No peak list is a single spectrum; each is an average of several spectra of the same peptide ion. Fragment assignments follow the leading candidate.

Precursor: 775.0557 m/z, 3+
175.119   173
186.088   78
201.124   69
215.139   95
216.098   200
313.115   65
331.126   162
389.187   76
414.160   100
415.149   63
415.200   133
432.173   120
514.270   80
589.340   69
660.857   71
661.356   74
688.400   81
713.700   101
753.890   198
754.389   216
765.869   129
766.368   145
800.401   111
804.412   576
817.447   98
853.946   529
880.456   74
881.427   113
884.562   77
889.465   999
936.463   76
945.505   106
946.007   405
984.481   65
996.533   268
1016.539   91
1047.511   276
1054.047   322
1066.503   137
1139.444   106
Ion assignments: 175.119 y1 | 660.857 y12^2 | 753.890 y14^2 | 804.412 y15^2 | 853.946 y16^2 | 889.465 y17^2 | 946.007 y18^2 | 996.533 y19^2 | 1054.047 y20^2 | 880.456 y17-H2O^2 | 415.149 b4-H2O | 201.124 internal VT | 215.139 internal TL | 661.356 y12^2 iso1 | 754.389 y14^2 iso1
Top hit: TN[+0.9840]DTLAVTGEAFSRQESGVALR
Probability correct: 90%
Share of listed intensity explained: 60% | Protein match: L-cystine-binding protein TcyJ (tcyJ, P0AEM9) | Species: Escherichia coli | Order taken from the database: T1-N2, G9-E10, A11-L21

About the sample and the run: The sample comes from Escherichia coli. Fragmentation method: HCD.